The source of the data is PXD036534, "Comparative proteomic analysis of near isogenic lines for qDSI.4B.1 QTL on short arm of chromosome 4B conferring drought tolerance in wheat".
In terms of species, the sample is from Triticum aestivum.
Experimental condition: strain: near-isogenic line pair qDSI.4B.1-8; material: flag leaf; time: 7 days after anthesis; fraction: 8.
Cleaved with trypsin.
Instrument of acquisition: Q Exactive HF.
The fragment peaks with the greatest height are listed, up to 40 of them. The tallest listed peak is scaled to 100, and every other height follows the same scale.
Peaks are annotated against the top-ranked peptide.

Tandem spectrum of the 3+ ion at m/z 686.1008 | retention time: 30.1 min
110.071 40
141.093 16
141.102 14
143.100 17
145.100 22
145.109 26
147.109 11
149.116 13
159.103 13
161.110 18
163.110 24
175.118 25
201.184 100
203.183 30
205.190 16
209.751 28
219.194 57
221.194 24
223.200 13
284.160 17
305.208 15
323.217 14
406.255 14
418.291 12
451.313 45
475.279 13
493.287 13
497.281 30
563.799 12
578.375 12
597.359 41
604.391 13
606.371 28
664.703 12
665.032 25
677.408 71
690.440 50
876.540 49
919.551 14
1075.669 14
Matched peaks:
  451.313 y(1)
  690.440 y(8)++
  406.255 b(1)
  493.287 b(2)
  606.371 b(3)
  677.408 b(4)
  604.391 y(6)-H2O++
  475.279 b(2)-H2O
  578.375 a(3)
  305.208 tag ion
Best hit: (itraq8)-TSLAPGSGVVK(itraq8)K(itraq8)
Match probability: 0.90
Mods: an iTRAQ 8-plex tag on the N-terminus, an iTRAQ 8-plex tag on K11 and an iTRAQ 8-plex tag on K12
Elemental formula: C71[13C]21H162N23[15N]3O25
Precursor error: -0.7 ppm
Explained intensity: 27%
Backbone bonds with an ion: 5 of 11
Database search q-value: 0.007
Stretches of unproven order: P5-K11